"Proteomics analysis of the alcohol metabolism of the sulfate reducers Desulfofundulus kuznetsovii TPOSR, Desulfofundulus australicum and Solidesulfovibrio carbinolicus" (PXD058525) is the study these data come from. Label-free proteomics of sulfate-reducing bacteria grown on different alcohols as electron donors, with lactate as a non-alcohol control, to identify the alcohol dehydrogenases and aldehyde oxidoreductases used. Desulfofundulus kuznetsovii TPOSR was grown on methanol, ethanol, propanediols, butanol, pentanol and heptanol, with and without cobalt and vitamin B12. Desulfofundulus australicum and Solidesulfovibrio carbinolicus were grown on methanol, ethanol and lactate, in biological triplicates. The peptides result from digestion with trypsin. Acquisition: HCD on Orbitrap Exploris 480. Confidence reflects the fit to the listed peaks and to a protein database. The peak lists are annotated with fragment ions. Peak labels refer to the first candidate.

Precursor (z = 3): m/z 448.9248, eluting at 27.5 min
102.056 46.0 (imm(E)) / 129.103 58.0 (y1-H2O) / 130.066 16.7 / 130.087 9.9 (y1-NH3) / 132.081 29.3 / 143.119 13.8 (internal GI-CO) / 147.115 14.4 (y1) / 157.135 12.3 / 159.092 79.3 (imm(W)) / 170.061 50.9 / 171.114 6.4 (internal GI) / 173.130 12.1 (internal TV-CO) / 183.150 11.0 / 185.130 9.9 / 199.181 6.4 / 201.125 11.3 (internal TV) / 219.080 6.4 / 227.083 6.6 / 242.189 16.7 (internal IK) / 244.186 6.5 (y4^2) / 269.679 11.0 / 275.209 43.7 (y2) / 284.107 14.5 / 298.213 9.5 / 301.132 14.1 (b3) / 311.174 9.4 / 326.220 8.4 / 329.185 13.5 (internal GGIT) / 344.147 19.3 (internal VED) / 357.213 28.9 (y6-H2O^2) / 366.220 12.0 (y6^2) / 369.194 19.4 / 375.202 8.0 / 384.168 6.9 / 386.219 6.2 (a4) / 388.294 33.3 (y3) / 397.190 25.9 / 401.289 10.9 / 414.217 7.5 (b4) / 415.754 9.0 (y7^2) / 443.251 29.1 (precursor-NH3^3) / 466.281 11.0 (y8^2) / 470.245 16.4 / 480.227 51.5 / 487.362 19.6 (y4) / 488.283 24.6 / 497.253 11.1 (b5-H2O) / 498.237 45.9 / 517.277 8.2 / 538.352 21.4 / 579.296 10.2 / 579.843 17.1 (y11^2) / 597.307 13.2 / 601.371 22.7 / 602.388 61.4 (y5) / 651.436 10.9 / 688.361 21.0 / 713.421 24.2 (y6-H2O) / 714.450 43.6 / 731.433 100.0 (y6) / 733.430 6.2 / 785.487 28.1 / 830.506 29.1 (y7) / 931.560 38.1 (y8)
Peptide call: WGGITVEDVIKK [secure, 99%]
Mods: none
Elemental formula: C62H101N15O18
Backbone bonds with an ion: 10 of 11
Source protein: nitrite reductase (cytochrome; ammonia-forming) (C3Y92_17155, A0A4P6HQ15)
Observed mass: 1343.753 Da
Order not shown by the fragments: none
Probable co-eluting peptide: IALLLAER, 2+, precursor 449.79. Ions: b2 185.13, b3 298.21, y3 375.20, y4 488.28, y5 601.37, y6 714.45, y7 785.49